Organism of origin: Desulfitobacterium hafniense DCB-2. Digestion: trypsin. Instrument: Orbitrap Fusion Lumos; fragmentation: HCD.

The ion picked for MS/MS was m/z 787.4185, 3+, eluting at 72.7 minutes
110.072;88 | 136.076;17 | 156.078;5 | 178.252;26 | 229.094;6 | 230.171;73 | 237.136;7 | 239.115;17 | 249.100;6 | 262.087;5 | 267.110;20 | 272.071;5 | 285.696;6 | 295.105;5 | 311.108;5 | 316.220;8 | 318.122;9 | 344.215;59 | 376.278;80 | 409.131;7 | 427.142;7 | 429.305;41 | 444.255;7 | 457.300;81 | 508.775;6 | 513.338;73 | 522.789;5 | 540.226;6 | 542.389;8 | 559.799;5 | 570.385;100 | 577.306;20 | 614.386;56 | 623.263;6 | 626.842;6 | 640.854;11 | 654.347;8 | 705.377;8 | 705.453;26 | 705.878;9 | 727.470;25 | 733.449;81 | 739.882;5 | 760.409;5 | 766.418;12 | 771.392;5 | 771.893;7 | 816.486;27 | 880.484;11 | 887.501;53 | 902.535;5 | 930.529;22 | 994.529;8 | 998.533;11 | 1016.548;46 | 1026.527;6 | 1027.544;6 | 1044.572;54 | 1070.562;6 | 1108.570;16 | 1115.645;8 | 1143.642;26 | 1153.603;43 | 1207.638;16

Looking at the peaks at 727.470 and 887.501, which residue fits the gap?
Gap 160.031: cysteine (C) with carbamidomethylation, residue mass 160.031.

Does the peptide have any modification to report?
Yes, the peptide carries a TMT 6/10/11-plex tag on the N-terminus, oxidation on M5, carbamidomethylation on C11 and a TMT 6/10/11-plex tag on K15.

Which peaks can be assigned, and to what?
immonium H 110.072
immonium Y 136.076
int NN 229.094
cleaved tag 230.171
int VH 237.136
int TH 239.115
int HE-H2O 249.100
int M[Oxidation]N 262.087
int HE 267.110
int YM[Oxidation] 311.108
a_1 316.220
b_1 344.215
y_1 376.278
int HEC[Carbamidomethyl]-H2O 409.131
int HEC[Carbamidomethyl] 427.142
a_2 429.305
y_5++ 444.255
b_2 457.300
y_6++ 508.775
y_2 513.338
int HEC[Carbamidomethyl]L 540.226
a_3 542.389
b_3 570.385
y_7++ 577.306
y_3 614.386
y_8++ 626.842
a_4 705.453
y_4 727.470
b_4 733.449
b_5-CH4SO 816.486
b_5 880.484
y_5 887.501
b_6-CH4SO 930.529
b_6 994.529
y_6-H2O 998.533
y_6 1016.548
b_7-CH4SO 1044.572
b_7 1108.570
b_8-CH4SO 1143.642
y_7 1153.603
b_8 1207.638

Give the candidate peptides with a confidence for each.
1. [TMT6plex]-NILYM[Oxidation]NNVHEC[Carbamidomethyl]LTHK[TMT6plex] (0.99)

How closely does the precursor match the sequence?
m/z calculated: 787.4134. Resulting error: +6.5 ppm.